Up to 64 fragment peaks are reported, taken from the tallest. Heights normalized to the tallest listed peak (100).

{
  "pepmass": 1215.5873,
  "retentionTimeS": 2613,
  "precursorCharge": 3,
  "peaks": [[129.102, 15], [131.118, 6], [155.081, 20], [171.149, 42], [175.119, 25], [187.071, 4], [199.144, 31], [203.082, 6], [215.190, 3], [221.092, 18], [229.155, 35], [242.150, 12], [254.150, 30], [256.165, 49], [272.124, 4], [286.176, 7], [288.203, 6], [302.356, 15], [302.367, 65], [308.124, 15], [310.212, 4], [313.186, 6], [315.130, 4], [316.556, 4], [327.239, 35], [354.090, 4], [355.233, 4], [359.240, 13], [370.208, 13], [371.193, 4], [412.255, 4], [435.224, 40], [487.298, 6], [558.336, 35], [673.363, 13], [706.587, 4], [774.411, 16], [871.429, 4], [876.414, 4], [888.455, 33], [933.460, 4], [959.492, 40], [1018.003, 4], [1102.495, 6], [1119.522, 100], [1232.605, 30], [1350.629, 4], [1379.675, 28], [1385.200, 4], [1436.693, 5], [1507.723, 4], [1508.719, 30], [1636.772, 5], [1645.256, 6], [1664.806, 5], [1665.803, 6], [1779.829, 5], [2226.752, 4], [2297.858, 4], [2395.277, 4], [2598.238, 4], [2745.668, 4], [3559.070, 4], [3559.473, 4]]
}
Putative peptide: VVGVGGGGGNAVEHM[Oxidation]VAENIDGVEFIC[Carbamidomethyl]ANTDAQALR at M+2, probability 0.65; VVGVGGGGGNAVEHM[Oxidation]VAEN[Deamidated]IDGVEFIC[Carbamidomethyl]ANTDAQALR at M+1, probability 0.30
A deamidated peptide is hard to tell from a heavier isotope of the unmodified one.
Protein match: Cell division protein FtsZ (ftsZ, A0A2S6EV62) | Precursor neutral mass: 3643.740 Da (M+2 peak)
What each peak is for the leading candidate:
* 171.149 = a2
* 175.119 = y1
* 187.071 = int(DA)
* 199.144 = b2
* 256.165 = b3
* 272.124 = int(DGV)
* 288.203 = y2
* 313.186 = int(QAL)
* 315.130 = int(AEN)
* 327.239 = a4
* 355.233 = b4
* 359.240 = y3
* 412.255 = b5
* 487.298 = y4
* 558.336 = y5
* 673.363 = y6
* 774.411 = y7
* 871.429 = y8-NH3
* 888.455 = y8
* 959.492 = y9
* 1102.495 = y10-NH3
* 1119.522 = y10
* 1232.605 = y11
* 1379.675 = y12
* 1436.693 = b16
* 1507.723 = b17
* 1508.719 = y13
* 1636.772 = b18
* 1664.806 = y15
* 1665.803 = y15 isotope
* 1779.829 = y16

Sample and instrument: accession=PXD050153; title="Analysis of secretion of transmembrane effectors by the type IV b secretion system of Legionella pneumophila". The sample analysed here came from Legionella pneumophila. Proteins were proteolysed with trypsin. Fragment spectra were generated by HCD and measured on Q Exactive.